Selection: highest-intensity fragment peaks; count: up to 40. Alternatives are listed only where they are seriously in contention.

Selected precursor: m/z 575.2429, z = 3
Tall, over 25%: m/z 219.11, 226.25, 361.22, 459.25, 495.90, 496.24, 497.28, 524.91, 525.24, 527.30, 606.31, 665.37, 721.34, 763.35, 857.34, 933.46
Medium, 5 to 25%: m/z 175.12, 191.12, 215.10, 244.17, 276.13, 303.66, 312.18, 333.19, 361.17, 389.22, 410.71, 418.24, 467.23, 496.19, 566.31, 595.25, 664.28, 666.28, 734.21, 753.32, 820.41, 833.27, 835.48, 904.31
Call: C(triox)SGDHADVAVDFFHR (favoured, 80%)
Ion assignments:
175.12,y1
303.66,y4^2+
312.18,y2
361.17,y5^2+
410.71,y6^2+
459.25,y3
495.90,y13^3+
496.24,y13^3+ isotope
524.91,y14^3+
525.24,y14^3+ isotope
606.31,y4
721.34,y5
734.21,b7
820.41,y6
833.27,b8
904.31,b9

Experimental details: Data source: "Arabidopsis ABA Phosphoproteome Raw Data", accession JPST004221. Taxonomy: Arabidopsis thaliana. Conditions of this sample: strain: Col-0; genotype: wild type; material: root; treatment: abscisic acid (ABA); dose: 50 µM; time: 0 min; extract: phosphopeptide enrichment (HAMMOC). Digestion was done with trypsin. Data were collected with HCD fragmentation on Q Exactive.